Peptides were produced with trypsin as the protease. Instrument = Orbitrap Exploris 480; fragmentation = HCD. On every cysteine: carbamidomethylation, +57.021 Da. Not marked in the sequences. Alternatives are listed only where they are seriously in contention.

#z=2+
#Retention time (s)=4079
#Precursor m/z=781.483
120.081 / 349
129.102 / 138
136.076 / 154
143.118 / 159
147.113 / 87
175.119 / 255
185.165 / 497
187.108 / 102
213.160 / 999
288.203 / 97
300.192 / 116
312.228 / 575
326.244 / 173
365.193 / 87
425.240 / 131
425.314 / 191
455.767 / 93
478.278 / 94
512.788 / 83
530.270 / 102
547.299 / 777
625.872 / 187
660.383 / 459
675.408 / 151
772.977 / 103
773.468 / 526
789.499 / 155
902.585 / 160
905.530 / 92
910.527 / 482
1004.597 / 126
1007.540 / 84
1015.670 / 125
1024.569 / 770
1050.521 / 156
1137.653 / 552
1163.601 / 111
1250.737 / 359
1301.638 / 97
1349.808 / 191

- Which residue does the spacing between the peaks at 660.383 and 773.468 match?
  Peak-to-peak difference 113.085; matches leucine or isoleucine (L/I), residue mass 113.084.

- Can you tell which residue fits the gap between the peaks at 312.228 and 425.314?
  A residue mass of 113.084, that of leucine or isoleucine (L/I), matches the observed gap of 113.086.

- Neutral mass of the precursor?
  1560.951 Da; that is (m/z − 1.00728) times 2.

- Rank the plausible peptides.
  1) VLVLLNHLLPFQR - high

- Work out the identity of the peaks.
  120.081 immonium F, 175.119 y_1, 185.165 a_2, 213.160 b_2, 312.228 b_3, 326.244 int. LVL, 365.193 int. LNH, 425.314 b_4, 455.767 y_7++, 478.278 int. LLNH, 512.788 y_8++, 530.270 y_4-NH3, 547.299 y_4, 625.872 y_10++, 660.383 y_5, 675.408 y_11++, 772.977 prec-NH3++, 773.468 y_6, 789.499 b_7, 902.585 b_8, 910.527 y_7, 1007.540 y_8-NH3, 1015.670 b_9, 1024.569 y_8, 1137.653 y_9, 1250.737 y_10, 1349.808 y_11